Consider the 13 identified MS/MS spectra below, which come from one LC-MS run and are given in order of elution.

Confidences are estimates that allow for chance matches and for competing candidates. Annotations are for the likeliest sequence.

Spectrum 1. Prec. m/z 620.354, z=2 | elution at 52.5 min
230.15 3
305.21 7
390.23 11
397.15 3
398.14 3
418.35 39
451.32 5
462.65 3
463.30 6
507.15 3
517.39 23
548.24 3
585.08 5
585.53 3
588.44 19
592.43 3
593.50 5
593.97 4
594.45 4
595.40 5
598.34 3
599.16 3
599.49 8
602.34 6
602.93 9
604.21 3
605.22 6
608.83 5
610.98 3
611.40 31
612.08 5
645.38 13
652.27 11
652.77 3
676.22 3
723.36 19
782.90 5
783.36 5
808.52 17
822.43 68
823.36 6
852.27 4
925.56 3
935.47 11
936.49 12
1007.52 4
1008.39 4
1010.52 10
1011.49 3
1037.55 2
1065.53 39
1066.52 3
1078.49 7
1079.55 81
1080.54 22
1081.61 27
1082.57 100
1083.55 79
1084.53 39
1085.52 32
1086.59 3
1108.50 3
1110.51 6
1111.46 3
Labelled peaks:
m/z 822.43: y7
m/z 418.35: b1
m/z 1065.53: b7
m/z 611.40: p-H2O++
m/z 517.39: b2
m/z 588.44: b3
m/z 723.36: y6
m/z 808.52: b5
m/z 645.38: b4
m/z 936.49: b6
m/z 652.27: y5
m/z 390.23: a1
m/z 823.36: y7 13C
m/z 595.40: y4
m/z 1066.52: b7 13C
Ranking: {"(+304.21)-IVAGYQER": 0.99}
Matched intensity: 36%

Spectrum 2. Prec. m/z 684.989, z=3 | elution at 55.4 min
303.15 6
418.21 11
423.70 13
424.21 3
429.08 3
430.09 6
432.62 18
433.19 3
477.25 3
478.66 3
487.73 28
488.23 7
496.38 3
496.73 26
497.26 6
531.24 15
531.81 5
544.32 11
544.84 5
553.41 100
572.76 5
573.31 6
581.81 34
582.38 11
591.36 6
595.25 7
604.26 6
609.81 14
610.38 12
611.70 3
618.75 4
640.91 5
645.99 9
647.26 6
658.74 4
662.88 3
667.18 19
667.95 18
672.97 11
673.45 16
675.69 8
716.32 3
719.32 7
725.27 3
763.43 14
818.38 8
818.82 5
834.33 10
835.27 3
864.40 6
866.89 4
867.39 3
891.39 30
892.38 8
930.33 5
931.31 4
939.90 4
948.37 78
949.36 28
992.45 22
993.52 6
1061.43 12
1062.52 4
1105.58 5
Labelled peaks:
m/z 553.41: b8++
m/z 948.37: y8
m/z 581.81: b9++
m/z 891.39: y7
m/z 949.36: y8 13C
m/z 496.73: b7++
m/z 992.45: b7
m/z 531.24: y9++
m/z 763.43: b5
m/z 1061.43: y9
m/z 610.38: b10++
m/z 418.21: y3
m/z 544.32: b8-H2O++
m/z 834.33: y6
m/z 645.99: y11++
m/z 818.38: b13++
m/z 892.38: y7 13C
m/z 719.32: y5
m/z 595.25: y10++
m/z 864.40: b6
m/z 604.26: y4
m/z 591.36: b3
m/z 303.15: y2
m/z 993.52: b7 13C
m/z 930.33: y8-H2O
m/z 1105.58: b8
m/z 866.89: b14-H2O++
m/z 939.90: b15++
m/z 1062.52: y9 13C
m/z 477.25: b2
m/z 835.27: y6 13C
Ranking: {"(+304.21)-ATNGDTQLGGDDWDQR": 0.99}
Matched intensity: 66%

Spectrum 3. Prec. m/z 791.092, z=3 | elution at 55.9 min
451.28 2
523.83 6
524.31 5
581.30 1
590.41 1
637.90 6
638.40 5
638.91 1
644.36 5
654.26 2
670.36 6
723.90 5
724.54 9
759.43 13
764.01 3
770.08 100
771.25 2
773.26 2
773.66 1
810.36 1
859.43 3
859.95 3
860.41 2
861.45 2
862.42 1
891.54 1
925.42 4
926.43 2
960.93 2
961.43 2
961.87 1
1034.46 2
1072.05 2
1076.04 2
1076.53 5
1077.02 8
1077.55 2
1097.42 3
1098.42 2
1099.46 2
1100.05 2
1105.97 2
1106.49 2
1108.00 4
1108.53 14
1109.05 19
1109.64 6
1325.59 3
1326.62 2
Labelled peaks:
m/z 523.83: y3++
m/z 637.90: y5++
m/z 723.90: y7++
m/z 925.42: b6
m/z 1097.42: b8
m/z 859.43: y10++
m/z 1325.59: b10
m/z 1098.42: b8 13C
m/z 1326.62: b10 13C
m/z 654.26: b3
m/z 926.43: b6 13C
Ranking: {"(+304.21)-M(+15.99)SDVGDGDIDYK(+304.21)K(+304.21)": 0.90}
Matched intensity: 14%

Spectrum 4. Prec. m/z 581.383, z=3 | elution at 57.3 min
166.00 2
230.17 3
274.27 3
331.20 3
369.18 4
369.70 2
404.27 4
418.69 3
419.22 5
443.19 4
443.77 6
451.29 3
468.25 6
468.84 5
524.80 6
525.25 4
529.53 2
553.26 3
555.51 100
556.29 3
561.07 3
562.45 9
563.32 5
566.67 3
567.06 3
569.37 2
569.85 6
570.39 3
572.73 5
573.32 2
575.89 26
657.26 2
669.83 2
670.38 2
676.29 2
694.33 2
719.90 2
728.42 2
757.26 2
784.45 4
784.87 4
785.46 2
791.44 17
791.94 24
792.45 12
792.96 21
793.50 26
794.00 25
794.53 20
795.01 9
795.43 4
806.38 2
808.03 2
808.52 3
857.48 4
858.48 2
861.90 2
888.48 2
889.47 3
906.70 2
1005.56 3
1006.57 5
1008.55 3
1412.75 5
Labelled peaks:
m/z 562.45: y2-NH3
m/z 524.80: b4++
m/z 563.32: y2-NH3 13C
m/z 404.27: y4++
m/z 808.52: a2
m/z 1005.56: y6
m/z 451.29: y1
m/z 694.33: y3
m/z 906.70: y5
Ranking: {"(+304.21)-K(+304.21)VVLDQK(+304.21)": 0.90}
Matched intensity: 8%

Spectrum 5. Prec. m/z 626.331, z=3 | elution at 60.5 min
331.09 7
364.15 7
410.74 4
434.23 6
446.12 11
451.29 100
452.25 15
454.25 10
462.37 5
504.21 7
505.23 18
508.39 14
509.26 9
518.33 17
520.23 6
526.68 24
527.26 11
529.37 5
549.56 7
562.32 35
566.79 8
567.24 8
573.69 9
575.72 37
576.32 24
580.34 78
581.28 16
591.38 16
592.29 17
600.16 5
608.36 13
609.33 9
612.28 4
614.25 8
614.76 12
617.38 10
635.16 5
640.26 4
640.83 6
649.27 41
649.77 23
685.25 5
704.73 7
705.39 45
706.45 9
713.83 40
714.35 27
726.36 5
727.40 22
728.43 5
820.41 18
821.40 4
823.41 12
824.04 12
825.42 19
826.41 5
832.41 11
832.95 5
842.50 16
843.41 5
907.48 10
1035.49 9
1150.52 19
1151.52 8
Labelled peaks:
m/z 451.29: y1
m/z 580.34: y2
m/z 705.39: b4
m/z 649.27: b9++
m/z 713.83: b10++
m/z 575.72: b8++
m/z 562.32: y2-H2O
m/z 727.40: y3
m/z 825.42: y4-NH3
m/z 1150.52: b8
m/z 820.41: b5
m/z 592.29: b3
m/z 518.33: b7++
m/z 581.28: y2 13C
m/z 842.50: y4
m/z 452.25: y1 13C
m/z 907.48: b6
m/z 454.25: b6++
m/z 706.45: b4 13C
m/z 1035.49: b7
m/z 566.79: b8-H2O++
m/z 1151.52: b8 13C
m/z 364.15: y3++
m/z 520.23: y6-H2O++
m/z 843.41: y4 13C
m/z 826.41: y4-NH3 13C
m/z 529.37: y6++
m/z 728.43: y3 13C
m/z 821.40: b5 13C
m/z 410.74: b5++
m/z 640.26: b9-H2O++
Ranking: {"(+304.21)-ESAIDSQDFEK(+304.21)": 0.99}
Matched intensity: 64%

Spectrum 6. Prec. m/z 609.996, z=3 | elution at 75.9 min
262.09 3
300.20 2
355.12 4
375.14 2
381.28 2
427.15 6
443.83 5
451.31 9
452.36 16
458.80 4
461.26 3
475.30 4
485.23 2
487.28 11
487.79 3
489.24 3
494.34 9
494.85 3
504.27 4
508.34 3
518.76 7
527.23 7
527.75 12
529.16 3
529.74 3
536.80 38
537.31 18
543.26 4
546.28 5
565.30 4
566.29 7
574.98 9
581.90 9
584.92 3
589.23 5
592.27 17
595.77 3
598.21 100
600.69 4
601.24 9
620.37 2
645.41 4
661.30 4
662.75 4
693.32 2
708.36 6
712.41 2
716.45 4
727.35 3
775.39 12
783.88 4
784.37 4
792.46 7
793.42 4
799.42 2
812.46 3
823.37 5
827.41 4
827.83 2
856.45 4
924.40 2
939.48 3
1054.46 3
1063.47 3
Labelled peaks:
m/z 592.27: y11++
m/z 487.28: y4-NH3
m/z 494.34: b8-H2O++
m/z 708.36: y6
m/z 823.37: y7
m/z 546.28: b3
m/z 716.45: b5
m/z 475.30: b2
m/z 504.27: y4
m/z 645.41: b4
m/z 262.09: y2
m/z 924.40: y8
m/z 375.14: y3
Ranking: {"(+304.21)-LGAVASTTDGFELSR": 0.90}
Matched intensity: 17%

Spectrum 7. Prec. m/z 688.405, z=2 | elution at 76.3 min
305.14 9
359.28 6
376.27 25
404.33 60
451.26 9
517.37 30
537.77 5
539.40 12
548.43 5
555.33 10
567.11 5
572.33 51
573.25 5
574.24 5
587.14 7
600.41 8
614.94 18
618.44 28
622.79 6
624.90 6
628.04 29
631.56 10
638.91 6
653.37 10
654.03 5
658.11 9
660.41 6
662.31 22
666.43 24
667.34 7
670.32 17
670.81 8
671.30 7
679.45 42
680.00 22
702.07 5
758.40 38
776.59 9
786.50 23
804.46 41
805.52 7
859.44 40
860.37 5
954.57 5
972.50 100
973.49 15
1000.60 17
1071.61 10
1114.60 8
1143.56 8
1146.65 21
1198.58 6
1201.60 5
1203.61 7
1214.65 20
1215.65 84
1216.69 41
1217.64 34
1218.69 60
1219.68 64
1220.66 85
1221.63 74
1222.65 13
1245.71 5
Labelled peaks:
m/z 972.50: y8
m/z 404.33: b1
m/z 572.33: y5
m/z 679.45: p-H2O++
m/z 804.46: b4
m/z 859.44: y7
m/z 758.40: y6
m/z 517.37: b2
m/z 618.44: b3
m/z 376.27: a1 or y3
m/z 786.50: b4-H2O
m/z 1000.60: b6
m/z 973.49: y8 13C
m/z 555.33: y5-NH3
m/z 600.41: b3-H2O
m/z 1114.60: b7
m/z 805.52: b4 13C
m/z 359.28: y3-NH3
m/z 954.57: y8-H2O
m/z 860.37: y7 13C
m/z 1201.60: b8
m/z 573.25: y5 13C
Ranking: {"(+304.21)-VLTWPVNSR": 0.99}
Matched intensity: 41%

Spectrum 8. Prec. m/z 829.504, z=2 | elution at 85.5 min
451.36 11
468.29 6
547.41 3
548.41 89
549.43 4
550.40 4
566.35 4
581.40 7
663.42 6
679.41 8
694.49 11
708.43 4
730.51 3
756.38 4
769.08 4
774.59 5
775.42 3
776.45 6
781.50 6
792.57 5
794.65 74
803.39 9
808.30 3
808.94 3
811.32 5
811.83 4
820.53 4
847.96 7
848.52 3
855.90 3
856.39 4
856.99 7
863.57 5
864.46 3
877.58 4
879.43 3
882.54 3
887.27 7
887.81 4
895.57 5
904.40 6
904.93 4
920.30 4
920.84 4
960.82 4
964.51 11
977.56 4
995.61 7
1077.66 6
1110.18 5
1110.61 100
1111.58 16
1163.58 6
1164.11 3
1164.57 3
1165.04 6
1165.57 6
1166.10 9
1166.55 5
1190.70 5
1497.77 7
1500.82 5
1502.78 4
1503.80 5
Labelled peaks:
m/z 1110.61: b7
m/z 548.41: y2
m/z 1111.58: b7 13C
m/z 694.49: b3
m/z 451.36: y1
m/z 964.51: y6
m/z 581.40: b2
m/z 995.61: b6
m/z 776.45: y4
m/z 468.29: b1
m/z 781.50: b4
m/z 1077.66: y7
m/z 663.42: y3
m/z 1190.70: y8
m/z 977.56: b6-H2O
m/z 549.43: y2 13C
m/z 820.53: p-H2O++
m/z 877.58: y5
m/z 882.54: b5
Ranking: {"(+304.21)-YLLSTLDPK(+304.21)": 0.99}
Matched intensity: 52%

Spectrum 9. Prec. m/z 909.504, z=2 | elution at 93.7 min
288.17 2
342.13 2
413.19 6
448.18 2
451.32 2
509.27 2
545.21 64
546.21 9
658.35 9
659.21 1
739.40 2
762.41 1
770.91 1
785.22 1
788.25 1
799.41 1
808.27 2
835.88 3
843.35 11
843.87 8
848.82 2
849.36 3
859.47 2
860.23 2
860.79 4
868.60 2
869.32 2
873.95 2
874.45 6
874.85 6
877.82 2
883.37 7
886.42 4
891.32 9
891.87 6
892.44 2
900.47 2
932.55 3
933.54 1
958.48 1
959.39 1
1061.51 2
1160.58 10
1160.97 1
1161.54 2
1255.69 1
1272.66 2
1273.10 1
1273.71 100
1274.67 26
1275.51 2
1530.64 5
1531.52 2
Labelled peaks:
m/z 1273.71: b10
m/z 545.21: y6
m/z 1274.67: b10 13C
m/z 1160.58: b9
m/z 658.35: y7
m/z 546.21: y6 13C
m/z 886.42: y9
m/z 932.55: b7
m/z 1061.51: b8
m/z 448.18: y5
m/z 1255.69: b10-H2O
m/z 933.54: b7 13C
m/z 659.21: y7 13C
Ranking: {"(+304.21)-LAEGGTVEVLPPFAGG": 0.90}
Matched intensity: 65%

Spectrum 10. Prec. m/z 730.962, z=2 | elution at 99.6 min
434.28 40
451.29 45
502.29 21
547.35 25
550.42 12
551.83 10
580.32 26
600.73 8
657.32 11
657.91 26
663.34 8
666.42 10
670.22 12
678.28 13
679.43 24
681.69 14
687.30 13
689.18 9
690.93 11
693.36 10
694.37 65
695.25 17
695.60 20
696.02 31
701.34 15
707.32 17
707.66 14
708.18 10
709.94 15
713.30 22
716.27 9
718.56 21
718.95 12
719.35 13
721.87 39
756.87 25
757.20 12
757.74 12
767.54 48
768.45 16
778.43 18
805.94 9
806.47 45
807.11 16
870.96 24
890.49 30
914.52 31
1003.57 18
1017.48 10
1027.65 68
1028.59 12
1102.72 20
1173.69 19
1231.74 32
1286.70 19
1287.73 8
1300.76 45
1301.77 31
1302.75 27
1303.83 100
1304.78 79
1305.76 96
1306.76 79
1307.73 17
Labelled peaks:
m/z 1027.65: y9
m/z 694.37: b3
m/z 767.54: y7
m/z 434.28: b1
m/z 721.87: p-H2O++
m/z 914.52: y8
m/z 890.49: b5
m/z 547.35: b2
m/z 1102.72: b7
m/z 1286.70: b9
m/z 1173.69: b8
m/z 1003.57: b6
m/z 695.25: b3 13C
m/z 768.45: y7 13C
m/z 1028.59: y9 13C
m/z 666.42: a3
m/z 1287.73: b9 13C
Ranking: {"(+304.21)-ELFPVIVALR": 0.99}
Matched intensity: 30%

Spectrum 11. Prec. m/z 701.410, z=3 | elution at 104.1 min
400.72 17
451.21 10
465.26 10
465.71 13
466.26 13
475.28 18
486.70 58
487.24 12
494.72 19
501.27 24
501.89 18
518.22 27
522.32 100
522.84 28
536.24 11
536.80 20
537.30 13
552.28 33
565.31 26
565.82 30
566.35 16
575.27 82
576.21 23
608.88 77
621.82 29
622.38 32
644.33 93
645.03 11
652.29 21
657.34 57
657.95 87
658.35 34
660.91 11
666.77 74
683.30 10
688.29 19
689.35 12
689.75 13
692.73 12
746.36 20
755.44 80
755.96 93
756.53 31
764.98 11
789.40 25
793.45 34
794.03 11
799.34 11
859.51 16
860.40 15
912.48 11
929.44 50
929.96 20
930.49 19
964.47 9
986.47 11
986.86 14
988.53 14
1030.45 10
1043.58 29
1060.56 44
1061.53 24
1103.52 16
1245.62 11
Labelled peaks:
m/z 575.27: y5
m/z 755.44: b14-H2O++
m/z 657.34: b12++
m/z 793.45: b15++
m/z 622.38: b11++
m/z 518.22: y4
m/z 565.31: b10++
m/z 789.40: y7
m/z 576.21: y5 13C
m/z 536.80: b9++
m/z 688.29: y6
m/z 487.24: y9++
m/z 1030.45: y10
m/z 964.47: b18++
Ranking: {"(+304.21)-ITAVAIGAAGLATLGDDLR": 0.90}
Matched intensity: 25%

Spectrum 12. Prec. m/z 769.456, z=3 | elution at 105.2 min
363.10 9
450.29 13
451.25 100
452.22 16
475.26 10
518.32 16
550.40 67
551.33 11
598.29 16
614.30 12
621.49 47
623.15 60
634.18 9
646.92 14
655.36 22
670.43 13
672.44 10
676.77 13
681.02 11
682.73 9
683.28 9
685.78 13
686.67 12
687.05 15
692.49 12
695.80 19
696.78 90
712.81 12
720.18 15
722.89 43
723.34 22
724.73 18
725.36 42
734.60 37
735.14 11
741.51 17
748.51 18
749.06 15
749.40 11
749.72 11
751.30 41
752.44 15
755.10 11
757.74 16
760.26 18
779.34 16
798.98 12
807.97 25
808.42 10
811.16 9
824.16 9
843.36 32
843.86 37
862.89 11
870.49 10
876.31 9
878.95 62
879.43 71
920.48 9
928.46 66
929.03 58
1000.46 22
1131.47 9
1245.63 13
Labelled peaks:
m/z 451.25: y1
m/z 879.43: b15++
m/z 550.40: y2
m/z 928.46: b16++
m/z 621.49: y3
m/z 722.89: b11++
m/z 843.86: b14++
m/z 807.97: b13++
m/z 1000.46: b6
m/z 779.34: b12++
m/z 452.22: y1 13C
m/z 692.49: y4
m/z 551.33: y2 13C
Ranking: {"(+304.21)-LLNELLDASNGLGAAVK(+304.21)": 0.90}
Matched intensity: 35%

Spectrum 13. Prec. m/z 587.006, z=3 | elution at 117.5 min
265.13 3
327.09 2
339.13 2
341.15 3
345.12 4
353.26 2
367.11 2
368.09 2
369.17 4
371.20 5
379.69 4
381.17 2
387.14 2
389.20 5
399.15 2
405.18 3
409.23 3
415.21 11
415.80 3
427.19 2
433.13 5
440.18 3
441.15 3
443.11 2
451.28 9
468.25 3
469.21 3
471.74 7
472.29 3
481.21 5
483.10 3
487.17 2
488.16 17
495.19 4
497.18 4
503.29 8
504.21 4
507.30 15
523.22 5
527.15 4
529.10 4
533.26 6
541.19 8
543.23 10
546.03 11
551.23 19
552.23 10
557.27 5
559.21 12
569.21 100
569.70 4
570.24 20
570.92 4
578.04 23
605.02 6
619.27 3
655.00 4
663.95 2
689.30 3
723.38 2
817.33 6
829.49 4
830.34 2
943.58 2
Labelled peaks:
m/z 551.23: y9++
m/z 415.21: b6++ or y3-H2O
m/z 543.23: y4-H2O
m/z 503.29: b2
m/z 817.33: y6
m/z 433.13: y3
m/z 829.49: b6
m/z 689.30: y5
m/z 409.23: y6++
m/z 830.34: b6 13C
Ranking: {"(+304.21)-VVVGVAIQQQEER": 0.99}
Matched intensity: 16%

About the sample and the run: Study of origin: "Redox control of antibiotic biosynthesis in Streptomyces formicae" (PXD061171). Sample origin: Streptomyces formicae. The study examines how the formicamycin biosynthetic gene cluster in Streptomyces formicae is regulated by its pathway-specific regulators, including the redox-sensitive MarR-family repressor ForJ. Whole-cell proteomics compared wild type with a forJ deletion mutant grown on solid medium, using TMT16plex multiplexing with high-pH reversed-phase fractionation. Sample conditions: material: whole-cell biomass; medium: SFM agar; time: 5 days growth. Digestion protease: trypsin. Acquisition details: instrument Orbitrap Eclipse, fragmentation CID. Expect fragment mass errors of up to 0.5 m/z.